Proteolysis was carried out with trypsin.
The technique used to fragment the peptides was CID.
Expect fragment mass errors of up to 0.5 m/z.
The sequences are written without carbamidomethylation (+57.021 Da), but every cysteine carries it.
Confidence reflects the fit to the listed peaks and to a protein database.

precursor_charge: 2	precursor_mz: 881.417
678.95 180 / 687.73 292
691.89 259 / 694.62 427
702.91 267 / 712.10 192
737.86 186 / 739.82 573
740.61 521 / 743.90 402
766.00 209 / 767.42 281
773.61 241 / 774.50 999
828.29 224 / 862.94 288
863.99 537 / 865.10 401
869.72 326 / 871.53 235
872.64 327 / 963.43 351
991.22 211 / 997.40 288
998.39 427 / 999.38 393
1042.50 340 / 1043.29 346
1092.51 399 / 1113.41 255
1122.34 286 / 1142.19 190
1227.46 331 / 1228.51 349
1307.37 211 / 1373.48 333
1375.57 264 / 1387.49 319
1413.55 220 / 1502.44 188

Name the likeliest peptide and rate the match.
FQVHQMLNEMDELK
P(correct): 99%
Competing matches: none close

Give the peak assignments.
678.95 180 none / 687.73 292 none
691.89 259 none / 694.62 427 y11^2+
702.91 267 none / 712.10 192 none
737.86 186 none / 739.82 573 none
740.61 521 none / 743.90 402 y12^2+
766.00 209 none / 767.42 281 none
773.61 241 none / 774.50 999 none
828.29 224 none / 862.94 288 none
863.99 537 none / 865.10 401 none
869.72 326 none / 871.53 235 none
872.64 327 parent-18^2+ / 963.43 351 none
991.22 211 y8 / 997.40 288 none
998.39 427 b8 / 999.38 393 none
1042.50 340 none / 1043.29 346 none
1092.51 399 none / 1113.41 255 none
1122.34 286 y9 / 1142.19 190 none
1227.46 331 none / 1228.51 349 none
1307.37 211 none / 1373.48 333 b11
1375.57 264 none / 1387.49 319 y11
1413.55 220 none / 1502.44 188 b12

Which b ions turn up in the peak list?
b8, b11 and b12.

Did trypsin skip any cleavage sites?
No site was missed.

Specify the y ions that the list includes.
y8, y9, y11 and y12.